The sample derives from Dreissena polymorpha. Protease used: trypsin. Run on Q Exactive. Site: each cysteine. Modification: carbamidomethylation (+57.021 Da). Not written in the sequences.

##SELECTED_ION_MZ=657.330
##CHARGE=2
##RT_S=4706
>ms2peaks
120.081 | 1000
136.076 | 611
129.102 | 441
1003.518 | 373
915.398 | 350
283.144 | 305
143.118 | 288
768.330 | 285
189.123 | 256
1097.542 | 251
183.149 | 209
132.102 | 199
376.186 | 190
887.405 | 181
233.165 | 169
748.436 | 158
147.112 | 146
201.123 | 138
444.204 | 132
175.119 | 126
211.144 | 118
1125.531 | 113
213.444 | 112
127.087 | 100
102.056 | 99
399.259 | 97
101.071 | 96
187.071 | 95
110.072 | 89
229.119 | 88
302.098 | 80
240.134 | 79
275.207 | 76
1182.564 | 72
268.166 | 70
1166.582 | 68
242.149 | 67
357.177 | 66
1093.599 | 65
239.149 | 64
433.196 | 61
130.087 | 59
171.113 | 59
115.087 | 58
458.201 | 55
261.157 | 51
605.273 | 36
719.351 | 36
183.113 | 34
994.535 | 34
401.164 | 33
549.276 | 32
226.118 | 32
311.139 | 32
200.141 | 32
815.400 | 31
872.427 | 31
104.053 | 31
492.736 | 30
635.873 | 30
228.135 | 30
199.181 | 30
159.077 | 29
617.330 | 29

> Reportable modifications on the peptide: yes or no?
No modifications to list.

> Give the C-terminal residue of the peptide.
The residue is leucine or isoleucine (L/I).

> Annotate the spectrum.
y1+ +L: 132.102
y2+ +G: 189.123
y4+ +PL: 399.259
y9+: 1003.518
y10+ +Y: 1166.582
b2+ +FY: 311.139
b6+: 768.330
b7+ +F: 915.398
b7++: 458.201
b9+ +PL: 1125.531
b10+ +G: 1182.564
y2-H2O+: 171.113
a2+: 283.144
a7+: 887.405
a9+: 1097.542
GE-CO internal: 159.077
PL-CO internal: 183.149
GE internal: 187.071
PL internal: 211.144
PLG internal: 268.166
imm. E: 102.056
imm. F: 120.081
imm. Y: 136.076

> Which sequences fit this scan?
{"FYGERDFPLGL": "99%"}

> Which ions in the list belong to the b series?
b2, b6, b7, b9 and b10.

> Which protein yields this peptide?
Peptidase C14 caspase domain-containing protein (DPMN_182361, A0A9D4I2I5), residues 309 to 319.

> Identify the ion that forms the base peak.
The peak at m/z 120.081 comes from imm. F, that is, the immonium ion of phenylalanine.